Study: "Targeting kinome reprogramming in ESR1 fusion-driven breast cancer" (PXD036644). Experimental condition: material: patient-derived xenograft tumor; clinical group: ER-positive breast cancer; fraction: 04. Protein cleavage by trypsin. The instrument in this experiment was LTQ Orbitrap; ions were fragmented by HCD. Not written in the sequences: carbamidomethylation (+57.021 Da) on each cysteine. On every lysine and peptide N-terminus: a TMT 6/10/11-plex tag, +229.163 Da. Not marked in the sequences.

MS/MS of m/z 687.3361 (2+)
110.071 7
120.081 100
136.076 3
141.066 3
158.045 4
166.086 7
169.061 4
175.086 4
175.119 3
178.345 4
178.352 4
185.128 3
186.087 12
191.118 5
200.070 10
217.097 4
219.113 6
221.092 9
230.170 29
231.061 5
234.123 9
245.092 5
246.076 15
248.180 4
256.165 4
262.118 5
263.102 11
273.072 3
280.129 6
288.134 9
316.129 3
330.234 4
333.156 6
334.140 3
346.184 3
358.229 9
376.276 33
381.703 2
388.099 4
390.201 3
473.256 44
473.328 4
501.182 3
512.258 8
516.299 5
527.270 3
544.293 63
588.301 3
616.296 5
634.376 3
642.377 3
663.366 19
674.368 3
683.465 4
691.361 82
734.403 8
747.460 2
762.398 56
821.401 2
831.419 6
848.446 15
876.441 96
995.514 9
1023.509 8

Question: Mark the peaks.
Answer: 166.086 -> y1 +F; 280.129 -> y2 +N; 358.229 -> b1 +Q; 473.256 -> b2 +D; 544.293 -> b3 +A; 691.361 -> b4 +F; 762.398 -> b5 +A; 876.441 -> b6 +N; 1023.509 -> b7 +F; 262.118 -> y2-H2O; 263.102 -> y2-NH3; 333.156 -> y3-H2O; 334.140 -> y3-NH3; 527.270 -> b3-NH3; 330.234 -> a1; 516.299 -> a3; 663.366 -> a4; 734.403 -> a5; 848.446 -> a6; 995.514 -> a7; 186.087 -> AN internal; 191.118 -> AF-CO internal; 219.113 -> AF internal; 120.081 -> Imm-F; 230.170 -> intact tag

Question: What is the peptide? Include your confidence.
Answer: {"QDAFANFANF": "99%"}